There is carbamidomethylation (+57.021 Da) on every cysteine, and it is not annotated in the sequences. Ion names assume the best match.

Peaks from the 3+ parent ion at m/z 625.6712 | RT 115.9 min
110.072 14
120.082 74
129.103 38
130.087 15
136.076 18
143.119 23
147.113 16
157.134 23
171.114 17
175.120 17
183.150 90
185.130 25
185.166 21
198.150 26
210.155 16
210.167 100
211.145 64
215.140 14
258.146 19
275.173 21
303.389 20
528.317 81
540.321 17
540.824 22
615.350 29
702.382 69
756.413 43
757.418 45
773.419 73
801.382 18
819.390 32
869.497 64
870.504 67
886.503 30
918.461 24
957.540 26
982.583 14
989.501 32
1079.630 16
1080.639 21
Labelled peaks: 120.082 -> immonium F, 129.103 -> y1-18, 130.087 -> y1-17, 143.119 -> int VA-28, 147.113 -> y1, 157.134 -> int IA-28, 171.114 -> int VA, 185.130 -> int IA, 258.146 -> b2, 275.173 -> y2, 528.317 -> y5, 615.350 -> y6, 702.382 -> y7, 773.419 -> y8, 801.382 -> b7-18, 819.390 -> b7, 886.503 -> y9, 918.461 -> b8, 957.540 -> y10, 989.501 -> b9
First choice: EKDIADFVALASSPGVQK - 0.99
Calculated mass: 1873.9785 Da | Precursor error: +7.0 ppm | Intensity explained: 49% | Backbone bonds with an ion: 10 of 17 | From protein: Enoyl-CoA delta isomerase 1, mitochondrial (Dmel\CG4594, Q9VL67) | Position in protein: 248-265 | Protein's organism: Drosophila melanogaster | Order not shown by the fragments: E1-K2, D3-F7, P14-V16

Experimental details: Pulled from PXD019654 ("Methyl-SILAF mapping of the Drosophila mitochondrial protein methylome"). Organism(s): Drosophila melanogaster. The protease here was trypsin. How were the ions fragmented? By HCD.